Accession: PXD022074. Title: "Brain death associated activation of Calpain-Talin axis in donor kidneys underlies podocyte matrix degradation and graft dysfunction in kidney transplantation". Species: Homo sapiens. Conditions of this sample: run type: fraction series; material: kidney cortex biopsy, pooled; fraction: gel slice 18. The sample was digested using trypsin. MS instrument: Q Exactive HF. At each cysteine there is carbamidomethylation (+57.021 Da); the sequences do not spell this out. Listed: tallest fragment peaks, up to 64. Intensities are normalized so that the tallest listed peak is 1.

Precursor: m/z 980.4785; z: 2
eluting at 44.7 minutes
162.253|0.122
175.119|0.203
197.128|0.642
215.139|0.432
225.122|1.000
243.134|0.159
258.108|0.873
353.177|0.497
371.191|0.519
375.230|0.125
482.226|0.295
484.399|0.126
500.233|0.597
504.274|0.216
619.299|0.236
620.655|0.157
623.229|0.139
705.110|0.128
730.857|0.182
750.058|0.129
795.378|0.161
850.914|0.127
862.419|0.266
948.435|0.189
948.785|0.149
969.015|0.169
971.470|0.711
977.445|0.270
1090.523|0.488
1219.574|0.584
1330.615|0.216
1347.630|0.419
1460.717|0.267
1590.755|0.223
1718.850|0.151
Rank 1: [Acetyl]-SIQEIQELDKDDESLR - 85%; another sequence or form - 15%
PTMs: acetylation on the N-terminus; Chemical formula: C81H134N22O34; Theoretical neutral mass: 1958.9433 Da; Bonds covered: 12 of 15; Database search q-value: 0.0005; Stretches of unproven order: S1-I2, K10-D11, S14-L15
Ion assignments: 175.119 = y1 | 375.230 = y3 | 504.274 = y4 | 619.299 = y5 | 862.419 = y7 | 977.445 = y8 | 1090.523 = y9 | 1219.574 = y10 | 1347.630 = y11 | 1460.717 = y12 | 730.857 = y12++ | 795.378 = y13++ | 243.134 = b2 | 371.191 = b3 | 500.233 = b4 | 1330.615 = y11-NH3 | 225.122 = b2-H2O | 353.177 = b3-H2O | 482.226 = b4-H2O | 215.139 = a2 | 971.470 = parent-H2O++ | 258.108 = internal QE